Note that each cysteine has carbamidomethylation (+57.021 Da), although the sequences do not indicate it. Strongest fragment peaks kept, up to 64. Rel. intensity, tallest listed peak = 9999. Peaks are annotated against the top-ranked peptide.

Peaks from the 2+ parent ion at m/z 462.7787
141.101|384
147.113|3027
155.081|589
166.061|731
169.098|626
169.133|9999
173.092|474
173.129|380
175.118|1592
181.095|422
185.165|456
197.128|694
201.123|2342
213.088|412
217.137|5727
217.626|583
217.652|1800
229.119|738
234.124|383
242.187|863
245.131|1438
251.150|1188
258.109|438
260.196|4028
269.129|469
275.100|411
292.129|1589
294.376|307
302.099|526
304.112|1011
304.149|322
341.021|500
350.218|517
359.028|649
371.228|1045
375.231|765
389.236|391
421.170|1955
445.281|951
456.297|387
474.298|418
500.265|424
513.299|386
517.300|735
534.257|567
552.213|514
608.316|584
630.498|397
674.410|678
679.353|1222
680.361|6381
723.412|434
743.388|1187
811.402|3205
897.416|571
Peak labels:
147.113 y1
260.196 y2
375.231 y3
474.298 y4
674.410 y6
251.150 b2
350.218 b3
242.187 y2-H2O
Rank 1: IHVTVDLK
Match confidence: 0.99
Mods: none; Elemental formula: C42H73N11O12; Error: -1.3 ppm; Bond coverage: 6 of 7; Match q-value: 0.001; Protein: GDP-mannose 4,6 dehydratase (GMDS, A0AAA9TUZ6); Organism: Bos taurus; Neutral mass: 923.543 Da; Order taken from the database: I1-H2

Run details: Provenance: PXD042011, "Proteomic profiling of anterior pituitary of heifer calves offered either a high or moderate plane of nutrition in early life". The analysed material came from Bos taurus. Recorded for this sample: material: anterior pituitary; treatment: high plane of nutrition; time: 21 weeks of age. Protein cleavage by trypsin. Instrument: Q Exactive HF; fragmentation: HCD.